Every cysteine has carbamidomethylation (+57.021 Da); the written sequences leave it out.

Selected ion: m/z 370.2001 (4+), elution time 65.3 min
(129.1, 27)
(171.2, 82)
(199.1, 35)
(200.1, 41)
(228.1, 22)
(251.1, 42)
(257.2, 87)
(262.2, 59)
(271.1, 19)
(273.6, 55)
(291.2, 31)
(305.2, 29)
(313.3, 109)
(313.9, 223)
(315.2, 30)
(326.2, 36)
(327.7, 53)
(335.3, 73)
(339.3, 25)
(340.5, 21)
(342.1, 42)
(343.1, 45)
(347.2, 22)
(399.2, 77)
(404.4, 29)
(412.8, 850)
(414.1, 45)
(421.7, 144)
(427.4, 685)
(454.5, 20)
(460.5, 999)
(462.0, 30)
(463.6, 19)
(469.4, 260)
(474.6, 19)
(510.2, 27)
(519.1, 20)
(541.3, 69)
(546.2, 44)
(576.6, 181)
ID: VVKDVLDYFHSR
Estimated confidence: firm, 99%
Formula: C68H104N18O19 | Theoretical neutral mass: 1476.7725 Da | Error: -0.8 ppm | Share of listed intensity explained: 74% | Cleavages seen: 7 of 11 | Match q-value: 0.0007 | Precursor neutral mass: 1476.771 Da | Residues the ladder does not order: D4-V5, D7-Y8, S11-R12
Peak assignments: [(171.2, "a2"), (199.1, "b2"), (262.2, "y2"), (313.3, "y7(3+)"), (327.7, "b6(2+)"), (399.2, "y3"), (412.8, "y6(2+)"), (427.4, "y10(3+)"), (460.5, "y11(3+) or y7-H2O(2+)"), (469.4, "y7(2+)"), (541.3, "b5"), (546.2, "y4"), (576.6, "y9(2+)")]

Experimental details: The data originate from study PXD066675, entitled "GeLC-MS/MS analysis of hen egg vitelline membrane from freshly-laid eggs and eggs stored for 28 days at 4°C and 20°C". The sample was taken from Gallus gallus. Experimental condition: strain: Lohmann Tradition laying hens; material: egg vitelline membrane; time: 28 days storage; treatment: storage at 4 °C. Digest: trypsin. Measurements were performed with LTQ Orbitrap Velos as the instrument. Low-resolution MS/MS; allow 0.5 m/z on fragment masses.